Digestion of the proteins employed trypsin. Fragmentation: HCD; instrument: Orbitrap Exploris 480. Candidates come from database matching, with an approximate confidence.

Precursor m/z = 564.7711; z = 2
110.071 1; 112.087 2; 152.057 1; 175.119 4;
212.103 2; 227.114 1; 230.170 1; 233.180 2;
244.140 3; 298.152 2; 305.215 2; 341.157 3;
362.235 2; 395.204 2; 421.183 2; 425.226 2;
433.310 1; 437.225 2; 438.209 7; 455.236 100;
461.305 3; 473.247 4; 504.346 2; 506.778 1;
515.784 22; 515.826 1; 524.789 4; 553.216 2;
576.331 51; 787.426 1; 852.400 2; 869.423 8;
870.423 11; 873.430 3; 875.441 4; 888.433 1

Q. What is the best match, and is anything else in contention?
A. [TMTpro]-GVDPNS[Phospho]R
Posterior probability: 0.99
Alternative assignments: none found

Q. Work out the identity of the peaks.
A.
  112.087 imm. R-NH3
  175.119 y1
  212.103 int. PN
  244.140 y2-H3PO4
  305.215 whole tag
  362.235 b1
  433.310 a2
  455.236 y4-H3PO4
  461.305 b2
  515.784 precursor-H3PO4^2
  553.216 y4
  576.331 b3
  787.426 b5

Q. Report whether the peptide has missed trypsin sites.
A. Missed sites: 0.